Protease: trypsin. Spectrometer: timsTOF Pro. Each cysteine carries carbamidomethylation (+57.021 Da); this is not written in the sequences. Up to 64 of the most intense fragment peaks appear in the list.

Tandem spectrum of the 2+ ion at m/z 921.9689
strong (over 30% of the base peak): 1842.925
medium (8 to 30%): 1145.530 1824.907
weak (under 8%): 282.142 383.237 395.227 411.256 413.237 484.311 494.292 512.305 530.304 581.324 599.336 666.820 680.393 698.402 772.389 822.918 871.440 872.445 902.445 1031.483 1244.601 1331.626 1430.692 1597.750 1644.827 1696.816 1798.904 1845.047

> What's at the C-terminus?
Lysine, symbol K.

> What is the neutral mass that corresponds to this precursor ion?
Multiplying (m/z − 1.00728) by 2 gives a neutral mass of 1841.923 Da.

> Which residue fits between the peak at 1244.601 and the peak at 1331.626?
Measured gap 87.025 versus residue mass 87.032: a match to serine (S).

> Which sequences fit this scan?
TPTIVSVNESNGNFHVK [near certain]

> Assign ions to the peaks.
y3 = 383.237; y4 = 530.304; y8 = 902.445; y9 = 1031.483; y10 = 1145.530; y11 = 1244.601; y12 = 1331.626; y13 = 1430.692; y14(2+) = 772.389; y15 = 1644.827; y15(2+) = 822.918; y16(2+) = 871.440; b4 = 413.237; b5 = 512.305; b6 = 599.336; b7 = 698.402; b15 = 1597.750; b16 = 1696.816; b3-H2O = 282.142; b4-H2O = 395.227; b5-H2O = 494.292; b6-H2O = 581.324; b7-H2O = 680.393; a5 = 484.311; precursor = 1842.925; internal PTIV = 411.256

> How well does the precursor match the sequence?
-2.1 ppm, based on a calculated m/z of 921.9709.

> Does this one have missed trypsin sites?
No, none.

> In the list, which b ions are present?
b4, b5, b6, b7, b15 and b16.

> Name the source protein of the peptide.
Fibronectin type-III domain-containing protein (A0A8C9YED0, Sander lucioperca), residues 104 to 120 (shared; other genes: 2).